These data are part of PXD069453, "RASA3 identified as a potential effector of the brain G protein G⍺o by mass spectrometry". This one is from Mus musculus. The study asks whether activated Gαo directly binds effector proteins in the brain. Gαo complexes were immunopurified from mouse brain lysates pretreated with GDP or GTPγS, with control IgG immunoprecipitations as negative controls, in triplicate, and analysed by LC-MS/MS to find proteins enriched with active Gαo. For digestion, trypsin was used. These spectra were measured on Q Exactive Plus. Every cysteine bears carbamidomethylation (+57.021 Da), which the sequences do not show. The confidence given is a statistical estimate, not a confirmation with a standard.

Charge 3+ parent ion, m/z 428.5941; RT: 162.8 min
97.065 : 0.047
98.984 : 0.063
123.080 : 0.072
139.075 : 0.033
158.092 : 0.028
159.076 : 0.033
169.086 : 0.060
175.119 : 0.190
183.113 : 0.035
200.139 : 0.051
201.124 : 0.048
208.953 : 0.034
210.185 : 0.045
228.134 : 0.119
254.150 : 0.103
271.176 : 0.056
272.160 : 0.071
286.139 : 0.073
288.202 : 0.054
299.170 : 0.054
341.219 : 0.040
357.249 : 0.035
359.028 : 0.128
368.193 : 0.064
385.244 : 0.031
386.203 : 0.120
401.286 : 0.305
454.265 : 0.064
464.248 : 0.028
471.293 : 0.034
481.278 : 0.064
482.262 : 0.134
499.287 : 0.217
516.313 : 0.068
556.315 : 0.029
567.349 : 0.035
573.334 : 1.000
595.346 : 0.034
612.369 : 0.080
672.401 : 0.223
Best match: ISALNIVGDLLR (99%)
Theoretical neutral mass: 1282.7609 Da
Share of listed intensity explained: 82%
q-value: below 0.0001
Residues whose order the peaks leave open: I1-S2
Annotation: 158.09 = y_1-NH3, 159.08 = int. SA, 175.12 = y_1, 183.11 = b_2-H2O, 200.14 = int. LN-CO, 201.12 = b_2, 228.13 = int. LN, 254.15 = b_3-H2O, 271.18 = y_2-NH3, 272.16 = b_3, 286.14 = int. GDL, 288.20 = y_2, 299.17 = int. ALN, 341.22 = int. LNI, 357.25 = a_4, 385.24 = b_4, 386.20 = int. SALN, 401.29 = y_3, 471.29 = a_5, 481.28 = b_5-H2O, 482.26 = b_5-NH3, 499.29 = b_5, 516.31 = y_4, 573.33 = y_5, 595.35 = b_6-NH3, 612.37 = b_6, 672.40 = y_6